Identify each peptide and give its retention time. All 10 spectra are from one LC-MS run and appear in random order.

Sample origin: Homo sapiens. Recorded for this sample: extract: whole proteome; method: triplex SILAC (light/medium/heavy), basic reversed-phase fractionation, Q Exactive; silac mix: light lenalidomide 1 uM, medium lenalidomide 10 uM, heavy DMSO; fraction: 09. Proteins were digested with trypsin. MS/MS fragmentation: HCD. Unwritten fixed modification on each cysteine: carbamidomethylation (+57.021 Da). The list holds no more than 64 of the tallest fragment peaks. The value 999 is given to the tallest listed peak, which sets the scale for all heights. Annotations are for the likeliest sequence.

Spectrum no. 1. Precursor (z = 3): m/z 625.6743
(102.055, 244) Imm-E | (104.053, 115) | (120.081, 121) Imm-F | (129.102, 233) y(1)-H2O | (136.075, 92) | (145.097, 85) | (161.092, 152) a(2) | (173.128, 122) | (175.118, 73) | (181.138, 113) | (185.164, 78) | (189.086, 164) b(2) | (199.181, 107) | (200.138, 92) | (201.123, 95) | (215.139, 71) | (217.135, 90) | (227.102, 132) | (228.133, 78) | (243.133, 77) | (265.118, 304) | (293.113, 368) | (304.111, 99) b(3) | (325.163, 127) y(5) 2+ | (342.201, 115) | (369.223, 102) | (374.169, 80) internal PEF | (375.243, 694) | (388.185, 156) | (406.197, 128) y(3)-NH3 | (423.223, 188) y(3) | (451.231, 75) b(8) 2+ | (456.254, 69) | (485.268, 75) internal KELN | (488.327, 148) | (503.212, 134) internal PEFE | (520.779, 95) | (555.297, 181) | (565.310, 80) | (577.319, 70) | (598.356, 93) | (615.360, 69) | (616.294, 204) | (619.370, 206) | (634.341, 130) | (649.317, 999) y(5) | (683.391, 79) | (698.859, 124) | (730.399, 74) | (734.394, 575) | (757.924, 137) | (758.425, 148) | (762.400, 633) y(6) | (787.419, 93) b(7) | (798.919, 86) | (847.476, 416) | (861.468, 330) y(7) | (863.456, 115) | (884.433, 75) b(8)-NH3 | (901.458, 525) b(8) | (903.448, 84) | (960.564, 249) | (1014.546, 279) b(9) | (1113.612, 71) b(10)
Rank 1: TSDIKELNIVLPEFEK, probability 99%
Recorded at 77.1 min

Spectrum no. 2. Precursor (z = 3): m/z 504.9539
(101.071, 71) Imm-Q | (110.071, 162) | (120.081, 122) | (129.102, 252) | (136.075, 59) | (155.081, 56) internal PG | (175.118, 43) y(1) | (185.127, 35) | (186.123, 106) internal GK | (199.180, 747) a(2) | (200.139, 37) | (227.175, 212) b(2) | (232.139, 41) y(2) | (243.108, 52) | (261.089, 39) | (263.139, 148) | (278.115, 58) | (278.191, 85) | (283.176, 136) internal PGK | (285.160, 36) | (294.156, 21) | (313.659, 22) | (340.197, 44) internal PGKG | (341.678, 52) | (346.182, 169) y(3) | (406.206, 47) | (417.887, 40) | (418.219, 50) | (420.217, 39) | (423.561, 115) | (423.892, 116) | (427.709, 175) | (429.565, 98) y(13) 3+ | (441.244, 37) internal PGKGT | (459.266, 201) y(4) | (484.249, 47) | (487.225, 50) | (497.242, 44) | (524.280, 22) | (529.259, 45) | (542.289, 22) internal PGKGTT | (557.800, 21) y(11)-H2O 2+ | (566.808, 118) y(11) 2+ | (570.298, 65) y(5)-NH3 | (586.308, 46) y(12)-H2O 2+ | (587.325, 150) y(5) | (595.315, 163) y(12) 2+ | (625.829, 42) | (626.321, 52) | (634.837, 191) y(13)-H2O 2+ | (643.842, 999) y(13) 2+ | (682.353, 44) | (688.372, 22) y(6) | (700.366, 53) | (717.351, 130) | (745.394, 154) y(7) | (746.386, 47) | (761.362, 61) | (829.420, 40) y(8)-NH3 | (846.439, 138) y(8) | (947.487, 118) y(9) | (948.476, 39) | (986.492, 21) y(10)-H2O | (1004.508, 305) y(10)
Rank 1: LLPGKGTTGTQLNGR, probability 99%
Recorded at 28.7 min

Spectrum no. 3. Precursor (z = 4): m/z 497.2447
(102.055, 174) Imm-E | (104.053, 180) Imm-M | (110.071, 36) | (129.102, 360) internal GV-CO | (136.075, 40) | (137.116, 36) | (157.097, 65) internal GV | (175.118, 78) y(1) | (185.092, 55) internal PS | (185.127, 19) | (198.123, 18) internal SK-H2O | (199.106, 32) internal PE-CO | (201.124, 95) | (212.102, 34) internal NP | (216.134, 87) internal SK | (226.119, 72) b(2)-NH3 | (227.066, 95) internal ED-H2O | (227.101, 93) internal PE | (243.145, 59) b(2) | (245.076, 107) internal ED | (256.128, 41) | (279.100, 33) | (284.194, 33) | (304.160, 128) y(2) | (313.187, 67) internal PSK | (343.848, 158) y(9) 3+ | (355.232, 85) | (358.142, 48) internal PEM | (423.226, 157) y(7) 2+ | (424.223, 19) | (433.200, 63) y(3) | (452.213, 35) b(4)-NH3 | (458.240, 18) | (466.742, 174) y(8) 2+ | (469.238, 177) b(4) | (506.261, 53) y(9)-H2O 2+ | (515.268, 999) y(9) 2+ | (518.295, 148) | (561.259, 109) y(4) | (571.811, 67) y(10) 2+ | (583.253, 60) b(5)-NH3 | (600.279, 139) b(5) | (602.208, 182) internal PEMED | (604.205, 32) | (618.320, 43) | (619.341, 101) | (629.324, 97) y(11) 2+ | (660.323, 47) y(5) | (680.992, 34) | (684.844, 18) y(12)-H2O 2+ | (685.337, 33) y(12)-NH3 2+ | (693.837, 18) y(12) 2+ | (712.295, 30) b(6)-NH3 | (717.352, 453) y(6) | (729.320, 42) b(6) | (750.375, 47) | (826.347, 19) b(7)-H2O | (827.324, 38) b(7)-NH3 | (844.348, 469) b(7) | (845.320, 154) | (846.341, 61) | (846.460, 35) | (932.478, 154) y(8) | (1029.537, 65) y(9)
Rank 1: KNPEMEDLPSKGVQEER, probability 99%
Recorded at 30.8 min

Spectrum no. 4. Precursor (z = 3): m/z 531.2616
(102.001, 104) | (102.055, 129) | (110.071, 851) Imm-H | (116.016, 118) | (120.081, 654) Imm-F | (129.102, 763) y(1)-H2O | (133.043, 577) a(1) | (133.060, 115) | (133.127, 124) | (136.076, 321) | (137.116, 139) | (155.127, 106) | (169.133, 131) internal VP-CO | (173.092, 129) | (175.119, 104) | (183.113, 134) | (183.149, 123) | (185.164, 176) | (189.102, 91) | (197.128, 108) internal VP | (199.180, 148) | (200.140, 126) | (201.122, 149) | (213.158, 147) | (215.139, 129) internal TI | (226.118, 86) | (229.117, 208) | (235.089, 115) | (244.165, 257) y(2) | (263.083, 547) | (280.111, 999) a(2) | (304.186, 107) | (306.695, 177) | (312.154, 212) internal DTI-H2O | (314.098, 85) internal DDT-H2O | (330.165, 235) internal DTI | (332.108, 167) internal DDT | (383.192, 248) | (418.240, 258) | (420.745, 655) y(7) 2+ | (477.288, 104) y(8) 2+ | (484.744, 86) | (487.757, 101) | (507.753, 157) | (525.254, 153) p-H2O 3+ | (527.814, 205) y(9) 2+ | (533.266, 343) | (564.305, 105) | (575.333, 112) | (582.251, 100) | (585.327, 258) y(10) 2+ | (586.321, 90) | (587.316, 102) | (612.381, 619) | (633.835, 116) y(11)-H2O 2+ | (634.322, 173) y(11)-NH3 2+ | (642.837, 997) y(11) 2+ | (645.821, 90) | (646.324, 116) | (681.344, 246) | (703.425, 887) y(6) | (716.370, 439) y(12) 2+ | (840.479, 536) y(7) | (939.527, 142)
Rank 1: CFDDTIHGFRVPK, probability 99%
Recorded at 50.9 min

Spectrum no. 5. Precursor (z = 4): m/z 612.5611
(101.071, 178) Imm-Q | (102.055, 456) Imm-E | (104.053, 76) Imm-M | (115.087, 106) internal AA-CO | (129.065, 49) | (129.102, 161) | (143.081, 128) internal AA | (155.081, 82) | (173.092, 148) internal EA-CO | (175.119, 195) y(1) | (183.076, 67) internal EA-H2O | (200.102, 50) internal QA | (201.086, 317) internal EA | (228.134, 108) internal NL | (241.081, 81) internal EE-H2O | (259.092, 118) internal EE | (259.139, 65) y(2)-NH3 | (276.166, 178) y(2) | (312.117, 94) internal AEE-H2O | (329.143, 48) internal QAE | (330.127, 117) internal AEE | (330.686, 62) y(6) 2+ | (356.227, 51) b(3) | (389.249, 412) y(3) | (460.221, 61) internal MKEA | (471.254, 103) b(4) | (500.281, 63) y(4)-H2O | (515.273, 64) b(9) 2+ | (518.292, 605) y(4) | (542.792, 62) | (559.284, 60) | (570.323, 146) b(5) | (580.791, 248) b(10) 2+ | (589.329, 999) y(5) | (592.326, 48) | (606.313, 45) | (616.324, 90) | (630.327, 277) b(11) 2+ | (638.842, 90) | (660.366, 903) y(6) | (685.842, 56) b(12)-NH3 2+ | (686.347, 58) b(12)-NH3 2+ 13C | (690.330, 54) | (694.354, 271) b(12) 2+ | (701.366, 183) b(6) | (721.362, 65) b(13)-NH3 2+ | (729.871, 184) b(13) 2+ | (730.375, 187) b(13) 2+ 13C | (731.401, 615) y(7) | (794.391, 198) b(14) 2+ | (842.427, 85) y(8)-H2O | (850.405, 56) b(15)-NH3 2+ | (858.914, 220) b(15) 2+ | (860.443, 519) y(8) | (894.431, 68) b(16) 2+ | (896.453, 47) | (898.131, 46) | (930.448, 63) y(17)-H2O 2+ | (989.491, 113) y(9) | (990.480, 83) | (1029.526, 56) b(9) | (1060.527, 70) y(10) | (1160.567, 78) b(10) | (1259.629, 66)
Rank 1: KNLDVMKEAMVQAEEAAAEITR, probability 99%
Recorded at 88.1 min

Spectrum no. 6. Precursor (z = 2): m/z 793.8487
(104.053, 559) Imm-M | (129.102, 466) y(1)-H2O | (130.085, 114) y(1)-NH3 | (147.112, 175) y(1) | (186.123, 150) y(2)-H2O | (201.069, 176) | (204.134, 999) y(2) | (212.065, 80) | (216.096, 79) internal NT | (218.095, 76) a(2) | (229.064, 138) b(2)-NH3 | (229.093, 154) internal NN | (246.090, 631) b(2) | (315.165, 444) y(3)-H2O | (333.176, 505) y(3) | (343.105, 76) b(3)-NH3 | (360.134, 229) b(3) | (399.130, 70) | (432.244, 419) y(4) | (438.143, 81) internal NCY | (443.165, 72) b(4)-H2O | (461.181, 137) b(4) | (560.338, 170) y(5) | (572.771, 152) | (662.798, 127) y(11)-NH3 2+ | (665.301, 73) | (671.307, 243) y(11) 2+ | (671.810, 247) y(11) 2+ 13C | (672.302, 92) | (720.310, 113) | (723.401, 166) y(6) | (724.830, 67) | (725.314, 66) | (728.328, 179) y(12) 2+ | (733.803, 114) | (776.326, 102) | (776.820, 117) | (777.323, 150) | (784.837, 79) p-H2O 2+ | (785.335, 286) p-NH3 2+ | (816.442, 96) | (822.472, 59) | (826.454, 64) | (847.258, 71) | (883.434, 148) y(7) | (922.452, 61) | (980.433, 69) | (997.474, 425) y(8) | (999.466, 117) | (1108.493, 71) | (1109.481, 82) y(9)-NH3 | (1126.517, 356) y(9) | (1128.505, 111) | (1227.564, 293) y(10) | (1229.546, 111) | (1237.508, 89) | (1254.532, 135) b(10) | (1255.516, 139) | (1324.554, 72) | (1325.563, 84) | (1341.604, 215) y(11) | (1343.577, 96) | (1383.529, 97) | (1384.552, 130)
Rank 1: MNNTENCYKVEGK, probability 99%
Recorded at 18.0 min

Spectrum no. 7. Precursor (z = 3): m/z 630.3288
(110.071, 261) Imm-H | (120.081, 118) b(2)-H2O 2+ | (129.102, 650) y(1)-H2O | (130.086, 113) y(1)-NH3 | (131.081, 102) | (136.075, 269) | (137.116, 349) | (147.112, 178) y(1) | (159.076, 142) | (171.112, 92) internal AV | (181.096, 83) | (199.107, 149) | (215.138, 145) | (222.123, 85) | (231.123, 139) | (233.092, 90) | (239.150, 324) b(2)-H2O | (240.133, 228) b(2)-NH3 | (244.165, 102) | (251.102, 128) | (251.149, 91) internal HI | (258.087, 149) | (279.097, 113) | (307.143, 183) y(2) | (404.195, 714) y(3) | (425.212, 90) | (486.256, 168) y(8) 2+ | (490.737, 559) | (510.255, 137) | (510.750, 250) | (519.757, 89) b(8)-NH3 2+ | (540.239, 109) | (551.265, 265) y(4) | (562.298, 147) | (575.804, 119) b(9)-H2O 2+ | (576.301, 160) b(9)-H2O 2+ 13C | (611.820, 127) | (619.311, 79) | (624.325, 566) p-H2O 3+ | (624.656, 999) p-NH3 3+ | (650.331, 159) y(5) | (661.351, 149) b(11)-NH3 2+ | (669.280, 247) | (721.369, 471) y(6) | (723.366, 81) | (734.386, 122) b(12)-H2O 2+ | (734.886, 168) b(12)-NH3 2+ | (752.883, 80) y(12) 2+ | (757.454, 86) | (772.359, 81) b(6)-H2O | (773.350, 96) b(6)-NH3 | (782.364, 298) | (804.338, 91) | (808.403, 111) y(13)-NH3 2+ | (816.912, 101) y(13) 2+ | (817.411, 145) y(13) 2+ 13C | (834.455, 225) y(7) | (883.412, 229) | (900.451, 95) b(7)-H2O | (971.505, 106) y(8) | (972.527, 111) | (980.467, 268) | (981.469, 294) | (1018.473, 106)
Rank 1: QKQEEFKHIAVFPCK, probability 99%
Recorded at 38.3 min

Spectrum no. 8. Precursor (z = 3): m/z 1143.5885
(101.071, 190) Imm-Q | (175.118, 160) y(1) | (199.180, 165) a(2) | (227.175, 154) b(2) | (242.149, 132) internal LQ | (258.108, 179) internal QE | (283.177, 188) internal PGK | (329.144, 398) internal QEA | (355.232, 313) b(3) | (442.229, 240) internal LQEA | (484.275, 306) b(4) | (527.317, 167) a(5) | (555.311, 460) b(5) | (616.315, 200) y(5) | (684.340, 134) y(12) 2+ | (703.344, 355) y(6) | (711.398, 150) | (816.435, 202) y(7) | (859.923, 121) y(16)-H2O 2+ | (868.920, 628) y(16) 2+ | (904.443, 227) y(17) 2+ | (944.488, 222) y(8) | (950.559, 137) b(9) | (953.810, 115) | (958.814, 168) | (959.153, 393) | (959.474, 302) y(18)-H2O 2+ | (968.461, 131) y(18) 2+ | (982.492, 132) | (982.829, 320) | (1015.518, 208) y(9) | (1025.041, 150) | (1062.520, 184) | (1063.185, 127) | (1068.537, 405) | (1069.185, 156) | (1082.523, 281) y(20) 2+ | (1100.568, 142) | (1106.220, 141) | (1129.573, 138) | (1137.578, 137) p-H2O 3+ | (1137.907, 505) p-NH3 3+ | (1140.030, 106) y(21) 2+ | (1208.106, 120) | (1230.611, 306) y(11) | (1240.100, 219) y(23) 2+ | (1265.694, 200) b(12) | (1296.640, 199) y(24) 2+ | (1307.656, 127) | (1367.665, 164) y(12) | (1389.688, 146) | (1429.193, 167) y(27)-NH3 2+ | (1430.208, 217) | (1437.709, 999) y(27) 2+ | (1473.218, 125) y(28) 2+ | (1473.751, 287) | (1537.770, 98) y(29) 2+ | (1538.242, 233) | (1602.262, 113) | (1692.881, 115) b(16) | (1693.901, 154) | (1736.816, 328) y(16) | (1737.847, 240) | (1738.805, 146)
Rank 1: LLQEAPGKLSLDVEQAPSGQHSQAQLSGQQQR, probability 99%
Recorded at 53.0 min

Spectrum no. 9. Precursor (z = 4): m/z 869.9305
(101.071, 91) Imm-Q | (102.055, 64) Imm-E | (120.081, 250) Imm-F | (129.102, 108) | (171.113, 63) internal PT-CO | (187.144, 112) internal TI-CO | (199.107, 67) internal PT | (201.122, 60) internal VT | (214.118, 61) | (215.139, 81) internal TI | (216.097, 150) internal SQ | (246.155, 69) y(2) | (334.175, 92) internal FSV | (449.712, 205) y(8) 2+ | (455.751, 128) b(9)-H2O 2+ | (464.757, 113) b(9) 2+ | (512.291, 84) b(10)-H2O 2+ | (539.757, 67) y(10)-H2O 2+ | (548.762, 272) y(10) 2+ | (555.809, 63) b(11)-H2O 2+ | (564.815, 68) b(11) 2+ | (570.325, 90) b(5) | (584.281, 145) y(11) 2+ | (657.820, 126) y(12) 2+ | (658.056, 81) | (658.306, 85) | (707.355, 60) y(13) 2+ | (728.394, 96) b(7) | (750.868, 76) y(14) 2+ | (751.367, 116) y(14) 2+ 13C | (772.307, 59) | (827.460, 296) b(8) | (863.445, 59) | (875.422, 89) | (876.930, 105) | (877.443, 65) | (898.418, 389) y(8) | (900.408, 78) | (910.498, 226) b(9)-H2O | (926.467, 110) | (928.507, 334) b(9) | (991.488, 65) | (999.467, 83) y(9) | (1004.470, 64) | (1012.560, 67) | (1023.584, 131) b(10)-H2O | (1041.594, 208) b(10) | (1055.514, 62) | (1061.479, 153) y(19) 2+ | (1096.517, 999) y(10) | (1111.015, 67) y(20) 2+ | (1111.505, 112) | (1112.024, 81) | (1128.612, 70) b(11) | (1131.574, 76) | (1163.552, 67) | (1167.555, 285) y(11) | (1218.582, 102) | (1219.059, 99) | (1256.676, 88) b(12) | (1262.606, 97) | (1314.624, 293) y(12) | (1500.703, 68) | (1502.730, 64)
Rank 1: KLQAETGVTISQVDEETFSVFAPTPSAMHEAR, probability 99%
Recorded at 77.2 min

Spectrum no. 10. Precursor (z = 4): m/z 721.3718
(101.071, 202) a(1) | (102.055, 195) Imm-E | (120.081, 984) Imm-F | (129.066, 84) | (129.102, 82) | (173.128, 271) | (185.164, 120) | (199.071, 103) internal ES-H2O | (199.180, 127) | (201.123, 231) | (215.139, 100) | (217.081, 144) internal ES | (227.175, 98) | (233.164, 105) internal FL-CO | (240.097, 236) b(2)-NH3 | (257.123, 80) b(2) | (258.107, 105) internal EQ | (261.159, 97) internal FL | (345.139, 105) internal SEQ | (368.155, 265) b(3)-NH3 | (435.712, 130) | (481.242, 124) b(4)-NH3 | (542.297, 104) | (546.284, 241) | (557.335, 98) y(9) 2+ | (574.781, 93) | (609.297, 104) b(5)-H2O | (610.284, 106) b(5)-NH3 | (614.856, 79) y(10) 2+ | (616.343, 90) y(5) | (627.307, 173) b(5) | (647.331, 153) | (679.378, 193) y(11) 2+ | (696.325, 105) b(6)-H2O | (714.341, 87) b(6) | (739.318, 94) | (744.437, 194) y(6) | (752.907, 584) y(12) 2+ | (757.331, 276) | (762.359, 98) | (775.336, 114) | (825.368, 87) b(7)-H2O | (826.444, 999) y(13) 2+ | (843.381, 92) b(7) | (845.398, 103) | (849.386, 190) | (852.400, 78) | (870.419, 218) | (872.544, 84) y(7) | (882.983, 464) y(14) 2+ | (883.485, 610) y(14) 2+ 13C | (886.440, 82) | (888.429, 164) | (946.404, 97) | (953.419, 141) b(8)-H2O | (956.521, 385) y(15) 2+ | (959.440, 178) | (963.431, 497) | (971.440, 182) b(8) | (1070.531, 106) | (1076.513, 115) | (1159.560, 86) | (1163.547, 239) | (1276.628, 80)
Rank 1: QQQLESEQFLFFEDQLKKQELAR, probability 99%
Recorded at 76.5 min